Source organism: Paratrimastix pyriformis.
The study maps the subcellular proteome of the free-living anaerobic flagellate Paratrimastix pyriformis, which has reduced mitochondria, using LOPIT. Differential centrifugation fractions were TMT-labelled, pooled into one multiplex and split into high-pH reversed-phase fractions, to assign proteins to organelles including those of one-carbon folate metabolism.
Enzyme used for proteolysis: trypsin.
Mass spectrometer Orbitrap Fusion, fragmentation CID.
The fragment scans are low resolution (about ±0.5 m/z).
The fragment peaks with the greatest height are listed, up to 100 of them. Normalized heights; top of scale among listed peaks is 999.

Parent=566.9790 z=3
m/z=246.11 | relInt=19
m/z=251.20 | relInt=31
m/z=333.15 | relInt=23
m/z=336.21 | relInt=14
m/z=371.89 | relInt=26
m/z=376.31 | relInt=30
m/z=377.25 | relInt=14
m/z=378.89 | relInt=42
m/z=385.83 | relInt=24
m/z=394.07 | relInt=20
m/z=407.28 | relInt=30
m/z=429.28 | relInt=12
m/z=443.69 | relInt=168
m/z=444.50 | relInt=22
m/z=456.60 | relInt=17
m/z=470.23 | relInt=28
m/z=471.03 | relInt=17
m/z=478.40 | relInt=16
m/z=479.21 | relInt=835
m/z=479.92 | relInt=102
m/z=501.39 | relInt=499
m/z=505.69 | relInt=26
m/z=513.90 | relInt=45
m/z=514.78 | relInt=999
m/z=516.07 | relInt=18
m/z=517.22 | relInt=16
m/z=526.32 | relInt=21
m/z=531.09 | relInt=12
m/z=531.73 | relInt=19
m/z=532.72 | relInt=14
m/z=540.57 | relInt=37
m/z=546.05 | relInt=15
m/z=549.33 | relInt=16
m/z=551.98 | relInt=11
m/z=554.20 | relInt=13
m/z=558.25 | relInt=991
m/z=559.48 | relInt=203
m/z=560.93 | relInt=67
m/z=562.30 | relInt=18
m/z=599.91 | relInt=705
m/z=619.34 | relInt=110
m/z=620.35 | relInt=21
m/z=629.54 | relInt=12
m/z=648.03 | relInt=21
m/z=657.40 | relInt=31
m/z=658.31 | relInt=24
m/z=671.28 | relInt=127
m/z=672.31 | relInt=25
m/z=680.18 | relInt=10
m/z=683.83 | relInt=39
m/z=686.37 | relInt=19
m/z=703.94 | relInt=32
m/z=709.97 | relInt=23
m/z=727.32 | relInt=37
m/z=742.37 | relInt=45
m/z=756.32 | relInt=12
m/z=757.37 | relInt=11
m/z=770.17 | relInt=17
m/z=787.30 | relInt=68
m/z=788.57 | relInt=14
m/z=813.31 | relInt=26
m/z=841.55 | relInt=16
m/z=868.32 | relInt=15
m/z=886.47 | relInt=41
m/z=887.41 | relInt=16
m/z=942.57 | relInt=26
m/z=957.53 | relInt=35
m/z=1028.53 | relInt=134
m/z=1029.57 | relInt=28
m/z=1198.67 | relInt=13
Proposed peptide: [+229.1629]-ALEDEVAALGPASAR [confident]
Modified residues: a TMT 6/10/11-plex tag on the N-terminus
Calculated mass: 1697.9151 Da
Precursor mass error: +0.0 ppm
Bonds covered: 8 of 14
Protein match: Uncharacterized protein (PAPYR_7481, A0ABQ8UD55)
Protein's organism: Paratrimastix pyriformis
Residues the ladder does not order: A1-E5, P11-A12, A14-R15
Peaks accounted for: 333.15 y3, 501.39 y5, 251.20 y5^2+, 558.25 y6, 671.28 y7, 742.37 y8, 371.89 y8^2+, 813.31 y9, 407.28 y9^2+, 787.30 b5, 886.47 b6, 443.69 b6^2+, 957.53 b7, 479.21 b7^2+, 1028.53 b8, 514.78 b8^2+, 599.91 b10^2+, 683.83 b12^2+, 727.32 b13^2+, 470.23 b7-18^2+, 505.69 b8-18^2+, 672.31 y7 iso1, 887.41 b6 iso1, 1029.57 b8 iso1